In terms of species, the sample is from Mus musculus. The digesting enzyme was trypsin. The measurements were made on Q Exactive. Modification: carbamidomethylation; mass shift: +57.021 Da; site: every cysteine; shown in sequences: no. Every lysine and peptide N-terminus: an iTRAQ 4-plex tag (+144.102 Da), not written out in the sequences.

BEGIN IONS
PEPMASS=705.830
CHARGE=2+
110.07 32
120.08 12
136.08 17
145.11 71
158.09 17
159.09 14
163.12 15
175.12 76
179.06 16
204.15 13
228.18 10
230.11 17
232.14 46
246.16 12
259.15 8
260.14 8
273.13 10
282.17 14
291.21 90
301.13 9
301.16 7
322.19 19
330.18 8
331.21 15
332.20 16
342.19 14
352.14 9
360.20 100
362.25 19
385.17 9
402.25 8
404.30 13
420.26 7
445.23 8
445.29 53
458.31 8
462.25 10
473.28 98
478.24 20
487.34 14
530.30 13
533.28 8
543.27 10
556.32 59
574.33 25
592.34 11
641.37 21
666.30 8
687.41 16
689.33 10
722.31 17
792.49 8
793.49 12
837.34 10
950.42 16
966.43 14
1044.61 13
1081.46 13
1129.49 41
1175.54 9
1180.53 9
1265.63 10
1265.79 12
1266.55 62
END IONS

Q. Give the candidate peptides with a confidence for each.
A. HYCLCWATR (secure)

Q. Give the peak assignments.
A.
Imm-H: 110.07
Imm-Y: 136.08
tag ion: 145.11
y1-NH3+: 158.09
Imm-W: 159.09
y1+: 175.12
b1+: 282.17
y3-NH3+: 330.18
b2+: 445.23
y4+: 533.28
y7+: 966.43
y8+: 1129.49